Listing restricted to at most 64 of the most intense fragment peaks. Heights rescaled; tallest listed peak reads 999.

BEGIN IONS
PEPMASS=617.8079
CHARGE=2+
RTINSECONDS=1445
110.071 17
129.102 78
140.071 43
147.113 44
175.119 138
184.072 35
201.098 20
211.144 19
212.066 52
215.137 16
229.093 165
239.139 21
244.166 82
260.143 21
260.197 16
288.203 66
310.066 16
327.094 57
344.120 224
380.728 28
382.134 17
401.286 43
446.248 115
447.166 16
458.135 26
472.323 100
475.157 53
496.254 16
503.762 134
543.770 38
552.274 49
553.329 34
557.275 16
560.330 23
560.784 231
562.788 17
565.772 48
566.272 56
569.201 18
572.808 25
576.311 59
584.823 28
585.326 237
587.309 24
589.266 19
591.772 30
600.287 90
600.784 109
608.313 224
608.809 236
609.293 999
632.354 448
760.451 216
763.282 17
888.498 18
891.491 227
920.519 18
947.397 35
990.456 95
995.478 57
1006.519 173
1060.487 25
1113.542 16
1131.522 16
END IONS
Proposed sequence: NNDMKC[Carbamidomethyl]ALIR 99%
Calculated monoisotopic mass: 1233.5958 Da
Matched intensity: 65%
Explained peaks: y1 = 175.119 | a2 = 201.098 | b2-NH3 = 212.066 | b2 = 229.093 | int MK = 260.143 | y2 = 288.203 | b3-NH3 = 327.094 | b3 = 344.120 | y6 2+ = 380.728 | y3 = 401.286 | y7 2+ = 446.248 | a4 = 447.166 | b4-NH3 = 458.135 | y4 = 472.323 | b4 = 475.157 | y8 2+ = 503.762 | y9-NH3 2+ = 552.274 | y9 2+ = 560.784 | parent-NH3 2+ = 609.293 | y5 = 632.354 | y6 = 760.451 | b6 = 763.282 | y7 = 891.491 | b8 = 947.397 | y8 = 1006.519 | b9 = 1060.487

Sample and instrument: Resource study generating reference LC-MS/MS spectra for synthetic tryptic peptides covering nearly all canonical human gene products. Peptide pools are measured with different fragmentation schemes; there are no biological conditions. Sample conditions: run type: standard. Fragmentation | HCD. Material: synthetic peptides.